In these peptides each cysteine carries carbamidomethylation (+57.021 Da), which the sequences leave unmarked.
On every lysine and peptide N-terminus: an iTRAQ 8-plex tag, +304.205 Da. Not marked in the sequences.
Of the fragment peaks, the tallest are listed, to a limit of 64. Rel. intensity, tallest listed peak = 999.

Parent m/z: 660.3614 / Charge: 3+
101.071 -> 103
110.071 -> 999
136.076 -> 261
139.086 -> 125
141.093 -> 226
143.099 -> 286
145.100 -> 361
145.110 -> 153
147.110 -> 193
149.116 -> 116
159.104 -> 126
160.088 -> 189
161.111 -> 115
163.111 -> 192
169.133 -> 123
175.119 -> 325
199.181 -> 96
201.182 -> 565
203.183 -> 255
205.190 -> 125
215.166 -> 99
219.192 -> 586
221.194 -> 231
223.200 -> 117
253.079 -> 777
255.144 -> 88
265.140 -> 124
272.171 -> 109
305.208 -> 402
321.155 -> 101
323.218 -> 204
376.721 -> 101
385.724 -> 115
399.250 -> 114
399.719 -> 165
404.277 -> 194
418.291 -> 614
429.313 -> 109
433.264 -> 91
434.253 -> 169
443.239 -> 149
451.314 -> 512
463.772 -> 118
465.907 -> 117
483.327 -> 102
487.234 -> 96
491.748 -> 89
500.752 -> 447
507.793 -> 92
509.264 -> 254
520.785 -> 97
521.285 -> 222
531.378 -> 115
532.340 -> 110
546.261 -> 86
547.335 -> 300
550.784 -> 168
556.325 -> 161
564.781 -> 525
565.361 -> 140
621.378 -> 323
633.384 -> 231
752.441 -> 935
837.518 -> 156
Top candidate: VQEHSDQVPVGNIPR
How sure: confident, 99%
Mass error: +4.3 ppm; Share of listed intensity explained: 32%; Bond coverage: 10 of 14; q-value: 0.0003; From protein: DNA replication licensing factor MCM7 (MCM7, A0A3R7QWK7); Location: 239-253; Taxon: Penaeus vannamei; Residues the ladder does not order: E3-H4, P9-V10, G11-I13
Marked peaks: immonium Q = 101.07; immonium H = 110.07; y1 = 175.12; y2-NH3 = 255.14; y2 = 272.17; y7(2+) = 376.72; b4(2+) = 399.72; b1 = 404.28; b5(2+) = 443.24; b6-H2O(2+) = 491.75; b6(2+) = 500.75; b2 = 532.34; y5 = 556.33; b7(2+) = 564.78; a3 = 633.38; y7 = 752.44

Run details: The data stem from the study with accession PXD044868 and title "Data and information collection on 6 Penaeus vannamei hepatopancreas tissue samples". The sample was taken from Penaeus vannamei. Conditions of this sample: material: hepatopancreas; treatment: white spot syndrome virus infection; time: 12 h post infection. Proteins were digested with trypsin. Instrument | Q Exactive HF.